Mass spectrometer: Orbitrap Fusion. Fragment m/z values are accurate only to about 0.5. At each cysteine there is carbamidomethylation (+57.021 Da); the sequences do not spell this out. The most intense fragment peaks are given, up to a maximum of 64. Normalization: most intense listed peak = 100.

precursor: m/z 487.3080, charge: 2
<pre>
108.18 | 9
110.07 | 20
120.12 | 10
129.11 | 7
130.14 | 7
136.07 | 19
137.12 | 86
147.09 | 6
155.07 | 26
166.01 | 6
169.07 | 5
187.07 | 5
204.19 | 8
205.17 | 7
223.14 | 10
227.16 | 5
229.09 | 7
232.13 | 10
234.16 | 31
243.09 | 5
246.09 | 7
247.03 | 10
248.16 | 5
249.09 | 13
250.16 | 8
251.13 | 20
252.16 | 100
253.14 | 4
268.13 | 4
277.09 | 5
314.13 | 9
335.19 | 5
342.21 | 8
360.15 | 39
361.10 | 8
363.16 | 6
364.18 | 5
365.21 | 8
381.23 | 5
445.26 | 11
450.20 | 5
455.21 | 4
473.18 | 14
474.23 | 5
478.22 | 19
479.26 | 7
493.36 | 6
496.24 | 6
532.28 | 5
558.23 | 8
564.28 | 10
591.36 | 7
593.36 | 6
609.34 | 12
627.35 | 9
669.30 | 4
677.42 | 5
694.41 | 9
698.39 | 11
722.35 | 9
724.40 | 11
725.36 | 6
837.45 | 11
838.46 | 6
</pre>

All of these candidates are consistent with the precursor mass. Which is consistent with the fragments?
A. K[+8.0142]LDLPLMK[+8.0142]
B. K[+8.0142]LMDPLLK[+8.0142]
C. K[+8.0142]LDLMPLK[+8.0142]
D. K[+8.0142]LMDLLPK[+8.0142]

D, sequence K[+8.0142]LMDLLPK[+8.0142]. How many b and y ions does each candidate match? 10 for A, 11 for B, 11 for C and 14 for D.

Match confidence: almost certain
Peak identities:
ion	m/z
y2	252.16
y1-H2O	137.12
y2-H2O	234.16
y1	155.07
b5	609.34
y6	724.40
y7	837.45
b2-H2O	232.13
a6	694.41
b6	722.35
b2	250.16
y3	365.21
b5-H2O	591.36
b3-H2O	363.16
y5	593.36
y6+i	725.36
b4	496.24
y7+i	838.46
b3	381.23